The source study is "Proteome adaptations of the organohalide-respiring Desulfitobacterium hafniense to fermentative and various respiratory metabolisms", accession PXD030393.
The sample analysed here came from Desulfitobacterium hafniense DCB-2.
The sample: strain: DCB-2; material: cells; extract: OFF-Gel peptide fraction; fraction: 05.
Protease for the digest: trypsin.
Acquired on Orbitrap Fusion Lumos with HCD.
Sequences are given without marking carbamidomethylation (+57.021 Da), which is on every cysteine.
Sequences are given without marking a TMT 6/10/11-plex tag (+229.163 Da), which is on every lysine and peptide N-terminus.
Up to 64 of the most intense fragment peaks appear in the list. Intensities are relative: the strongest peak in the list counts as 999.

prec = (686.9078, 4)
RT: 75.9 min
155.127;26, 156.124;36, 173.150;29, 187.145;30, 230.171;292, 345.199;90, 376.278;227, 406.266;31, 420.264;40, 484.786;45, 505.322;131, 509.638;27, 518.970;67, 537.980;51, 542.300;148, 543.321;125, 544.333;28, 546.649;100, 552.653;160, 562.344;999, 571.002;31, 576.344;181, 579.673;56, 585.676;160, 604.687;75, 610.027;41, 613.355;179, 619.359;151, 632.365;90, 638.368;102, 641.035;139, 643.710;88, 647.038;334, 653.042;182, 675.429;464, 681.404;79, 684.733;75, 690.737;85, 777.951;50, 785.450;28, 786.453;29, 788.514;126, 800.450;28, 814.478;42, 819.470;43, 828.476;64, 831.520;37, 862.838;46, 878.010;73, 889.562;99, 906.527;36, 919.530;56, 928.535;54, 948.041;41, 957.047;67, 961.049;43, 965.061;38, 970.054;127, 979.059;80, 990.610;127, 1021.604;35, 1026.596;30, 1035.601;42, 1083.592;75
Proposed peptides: {"DKHEDKNTVTTLIGEK": "confident, 99%"}
Formula: C109[13C]16H210N26[15N]4O37 | Precursor error: +4.7 ppm | Matched intensity: 65% | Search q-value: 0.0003 | Protein match: Precorrin-2 C20-methyltransferase (Dhaf_1297, B8G235) | Species: Desulfitobacterium hafniense | Neutral mass: 2743.602 Da
Peak identities: 230.17 is tag ion, 345.20 is b1, 376.28 is y1, 420.26 is b3^2+, 484.79 is b4^2+, 505.32 is y2, 518.97 is b7^3+, 542.30 is b5^2+, 544.33 is y3-18, 552.65 is b8^3+, 562.34 is y3, 585.68 is b9^3+, 619.36 is b10^3+, 653.04 is b11^3+, 675.43 is y4, 690.74 is b12^3+, 777.95 is b7^2+, 788.51 is y5, 819.47 is b8-18^2+, 828.48 is b8^2+, 831.52 is y11^2+, 878.01 is b9^2+, 889.56 is y6, 919.53 is b10-18^2+, 928.54 is b10^2+, 970.05 is b11-18^2+, 979.06 is b11^2+, 990.61 is y7, 1026.60 is b12-18^2+, 1035.60 is b12^2+, 1083.59 is b5